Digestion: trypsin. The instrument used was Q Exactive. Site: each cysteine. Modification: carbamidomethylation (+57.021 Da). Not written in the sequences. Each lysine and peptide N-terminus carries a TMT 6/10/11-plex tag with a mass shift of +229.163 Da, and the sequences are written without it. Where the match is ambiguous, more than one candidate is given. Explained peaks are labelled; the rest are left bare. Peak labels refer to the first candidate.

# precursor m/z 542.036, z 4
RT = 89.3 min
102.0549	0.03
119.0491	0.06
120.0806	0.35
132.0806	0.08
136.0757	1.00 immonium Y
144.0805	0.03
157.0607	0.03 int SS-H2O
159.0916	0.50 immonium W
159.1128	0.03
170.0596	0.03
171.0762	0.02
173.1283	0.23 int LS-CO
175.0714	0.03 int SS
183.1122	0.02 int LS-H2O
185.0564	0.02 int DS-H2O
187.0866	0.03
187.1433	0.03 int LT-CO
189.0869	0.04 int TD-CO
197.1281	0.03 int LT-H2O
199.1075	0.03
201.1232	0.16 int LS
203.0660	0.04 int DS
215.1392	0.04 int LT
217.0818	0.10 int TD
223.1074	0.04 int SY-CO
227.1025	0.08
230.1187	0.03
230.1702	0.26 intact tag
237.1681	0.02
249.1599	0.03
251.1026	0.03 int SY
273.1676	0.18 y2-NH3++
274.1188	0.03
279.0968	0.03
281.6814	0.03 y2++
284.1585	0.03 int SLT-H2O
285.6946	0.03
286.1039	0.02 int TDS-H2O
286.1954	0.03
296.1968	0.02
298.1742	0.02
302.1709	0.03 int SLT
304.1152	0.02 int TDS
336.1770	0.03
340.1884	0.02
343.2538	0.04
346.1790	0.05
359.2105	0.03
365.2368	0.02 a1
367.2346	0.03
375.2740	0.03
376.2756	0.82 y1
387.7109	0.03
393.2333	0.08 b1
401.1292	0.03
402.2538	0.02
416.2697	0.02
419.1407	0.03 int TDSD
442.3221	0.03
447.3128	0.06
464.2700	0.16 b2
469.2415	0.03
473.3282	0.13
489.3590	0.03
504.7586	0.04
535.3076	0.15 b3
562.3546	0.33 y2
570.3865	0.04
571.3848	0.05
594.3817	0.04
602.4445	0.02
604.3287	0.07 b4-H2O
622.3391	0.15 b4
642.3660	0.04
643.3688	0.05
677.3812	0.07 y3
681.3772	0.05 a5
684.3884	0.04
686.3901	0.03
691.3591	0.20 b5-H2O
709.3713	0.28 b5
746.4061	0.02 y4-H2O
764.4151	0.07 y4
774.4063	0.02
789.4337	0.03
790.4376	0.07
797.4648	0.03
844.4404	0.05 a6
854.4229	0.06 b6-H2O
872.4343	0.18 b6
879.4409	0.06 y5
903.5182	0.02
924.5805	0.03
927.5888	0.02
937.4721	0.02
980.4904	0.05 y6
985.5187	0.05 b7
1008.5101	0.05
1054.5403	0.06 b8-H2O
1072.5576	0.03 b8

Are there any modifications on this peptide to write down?
No, none.

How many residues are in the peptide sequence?
15 amino acid residues.

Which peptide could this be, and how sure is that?
  YAASSYLSLTDSDWK (almost certain)

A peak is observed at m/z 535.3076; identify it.
It is b3 at m/z 535.3076: the first 3 residues (YAA), charge 1+.

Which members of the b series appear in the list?
b1, b2, b3, b4, b5, b6, b7 and b8.

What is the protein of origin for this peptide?
Ig-like domain-containing protein (A0A3Q1LT19), residues 66 to 80; the same sequence is also encoded elsewhere (other genes: 1).

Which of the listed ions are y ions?
y1, y2, y3, y4, y5 and y6.